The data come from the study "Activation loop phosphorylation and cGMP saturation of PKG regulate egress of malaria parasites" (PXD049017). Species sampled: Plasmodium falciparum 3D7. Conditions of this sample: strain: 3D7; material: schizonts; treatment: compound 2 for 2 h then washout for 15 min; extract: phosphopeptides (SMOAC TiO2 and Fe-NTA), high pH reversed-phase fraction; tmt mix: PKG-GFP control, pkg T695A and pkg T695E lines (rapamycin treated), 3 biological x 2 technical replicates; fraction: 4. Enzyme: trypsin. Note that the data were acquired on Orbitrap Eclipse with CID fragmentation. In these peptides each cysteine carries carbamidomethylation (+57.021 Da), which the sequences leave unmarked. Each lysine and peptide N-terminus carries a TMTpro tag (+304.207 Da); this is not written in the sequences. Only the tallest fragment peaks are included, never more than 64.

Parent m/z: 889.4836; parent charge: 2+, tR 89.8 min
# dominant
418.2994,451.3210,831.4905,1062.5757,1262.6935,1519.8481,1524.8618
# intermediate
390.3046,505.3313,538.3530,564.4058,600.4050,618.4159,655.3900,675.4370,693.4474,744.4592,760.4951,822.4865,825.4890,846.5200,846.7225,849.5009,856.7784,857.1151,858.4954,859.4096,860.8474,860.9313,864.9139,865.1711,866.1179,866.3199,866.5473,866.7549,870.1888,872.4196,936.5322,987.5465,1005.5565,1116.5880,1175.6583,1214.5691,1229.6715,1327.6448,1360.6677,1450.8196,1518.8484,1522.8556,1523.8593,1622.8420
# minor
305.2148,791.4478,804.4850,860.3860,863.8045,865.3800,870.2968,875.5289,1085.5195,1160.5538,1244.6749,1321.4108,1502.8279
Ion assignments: 305.2148 [whole tag], 390.3046 [a1], 418.2994 [b1], 451.3210 [y1], 505.3313 [b2], 564.4058 [y2], 600.4050 [b3-H2O], 618.4159 [b3], 675.4370 [b4], 693.4474 [y3], 744.4592 [b5-H3PO4], 804.4850 [y4-H2O], 822.4865 [y4], 858.4954 [b6-H3PO4], 936.5322 [y5], 987.5465 [b7-H3PO4], 1005.5565 [y6-H3PO4], 1062.5757 [y7-H3PO4], 1085.5195 [b7], 1116.5880 [b8-H3PO4], 1160.5538 [y7], 1175.6583 [y8-H3PO4], 1214.5691 [b8], 1229.6715 [b9-H3PO4], 1262.6935 [y9-H3PO4], 1327.6448 [b9], 1360.6677 [y9]
Match: ISIGS(+79.97)NEEIK (0.99)
Modified residues: phosphorylation on S5
Molecular formula: C62[13C]14H131N14[15N]4O27P
Mass error: +0.4 ppm
Matched intensity: 54%
Source protein: Protein transport protein USE1, putative (PF3D7_0710800, Q8IBY2)
Protein positions: 158-167
Order not fixed by the main ion series: none